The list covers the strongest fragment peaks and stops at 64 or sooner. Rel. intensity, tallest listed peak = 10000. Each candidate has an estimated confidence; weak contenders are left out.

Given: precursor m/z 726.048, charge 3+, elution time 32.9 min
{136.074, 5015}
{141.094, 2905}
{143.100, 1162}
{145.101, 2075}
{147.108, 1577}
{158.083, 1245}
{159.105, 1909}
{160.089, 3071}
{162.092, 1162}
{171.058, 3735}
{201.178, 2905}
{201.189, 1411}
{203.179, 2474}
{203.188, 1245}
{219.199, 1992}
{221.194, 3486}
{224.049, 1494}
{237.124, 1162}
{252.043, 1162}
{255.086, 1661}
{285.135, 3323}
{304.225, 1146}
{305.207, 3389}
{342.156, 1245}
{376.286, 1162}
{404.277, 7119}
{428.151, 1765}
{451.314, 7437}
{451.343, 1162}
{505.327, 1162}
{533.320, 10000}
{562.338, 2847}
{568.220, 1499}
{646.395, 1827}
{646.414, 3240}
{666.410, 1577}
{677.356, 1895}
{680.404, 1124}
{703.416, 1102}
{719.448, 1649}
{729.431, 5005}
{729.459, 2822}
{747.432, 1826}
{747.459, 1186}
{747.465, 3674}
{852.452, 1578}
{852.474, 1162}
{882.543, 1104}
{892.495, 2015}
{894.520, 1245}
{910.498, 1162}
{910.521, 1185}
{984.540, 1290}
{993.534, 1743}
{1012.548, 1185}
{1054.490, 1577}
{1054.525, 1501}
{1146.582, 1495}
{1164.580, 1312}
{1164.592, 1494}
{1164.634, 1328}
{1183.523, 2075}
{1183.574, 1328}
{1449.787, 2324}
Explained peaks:
ion	m/z
y1	451.314
y4-18	747.465
b3	562.338
b8	1183.523
y3	666.410
b7	1054.490
y5	894.520
Assignment: (itraq8)-SGLDFDDEVEVNTK(itraq8) - high
Explained intensity: 14%
Bonds covered: 6 of 13
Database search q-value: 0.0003
Protein match: Aryl hydrocarbon receptor nuclear translocator (Arnt, P53762)
Position in protein: 45-58
Species: Mus musculus
Stretches of unproven order: S1-L3, D4-D7, E10-V11, N12-T13

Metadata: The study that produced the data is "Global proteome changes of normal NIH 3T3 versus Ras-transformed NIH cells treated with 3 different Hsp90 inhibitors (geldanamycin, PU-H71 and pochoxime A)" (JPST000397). The analysed material came from Mus musculus. Recorded for this sample: material: cultured fibroblast cells; time: 24 h treatment; medium: DMEM with 10% fetal bovine serum; mixed in run: normal NIH-3T3 and Ras-transformed NIH-3T3 cells treated with vehicle (DMSO), geldanamycin, PU-H71 or pochoxime A. Proteins were subjected to digestion with trypsin. Note that the instrument was TripleTOF 5600.